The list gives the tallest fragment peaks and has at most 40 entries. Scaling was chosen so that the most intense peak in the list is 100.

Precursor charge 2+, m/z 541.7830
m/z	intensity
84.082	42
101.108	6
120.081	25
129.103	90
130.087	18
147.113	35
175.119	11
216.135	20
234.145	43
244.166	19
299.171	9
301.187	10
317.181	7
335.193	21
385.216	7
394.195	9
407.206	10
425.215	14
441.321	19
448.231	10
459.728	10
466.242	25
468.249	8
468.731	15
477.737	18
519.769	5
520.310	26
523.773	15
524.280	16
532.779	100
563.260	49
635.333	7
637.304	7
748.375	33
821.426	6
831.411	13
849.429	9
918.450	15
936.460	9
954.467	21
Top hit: FGSRN[+0.9840]GKTSK - 0.98
Mods: deamidation on N5 | Error: -0.2 ppm | Explained intensity: 76% | Bonds covered: 6 of 9 | From protein: Peptidyl-prolyl cis-trans isomerase A (PPIA, P62937) | Protein positions: 145-154 | Taxon: Homo sapiens | Neutral mass: 1081.551 Da
Annotation:
- 147.113: y1
- 234.145: y2
- 335.193: y3
- 520.310: y5
- 635.333: y6
- 468.249: y9^2+
- 448.231: b4
- 563.260: b5
- 748.375: b7
- 849.429: b8
- 425.215: b8^2+
- 936.460: b9
- 468.731: b9^2+
- 129.103: y1-H2O
- 130.087: y1-NH3
- 216.135: y2-H2O
- 317.181: y3-H2O
- 831.411: b8-H2O
- 918.450: b9-H2O
- 459.728: b9-H2O^2+
- 821.426: a8
- 532.779: p-H2O^2+
- 84.082: imm K-NH3
- 101.108: imm K
- 120.081: imm F

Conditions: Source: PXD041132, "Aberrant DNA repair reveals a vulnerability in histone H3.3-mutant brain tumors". Organism of origin: Homo sapiens. Experimental condition: strain: U2OS; material: cells (histone gel bands from total extract). The digestion used trypsin. Measured on Q Exactive HF (HCD).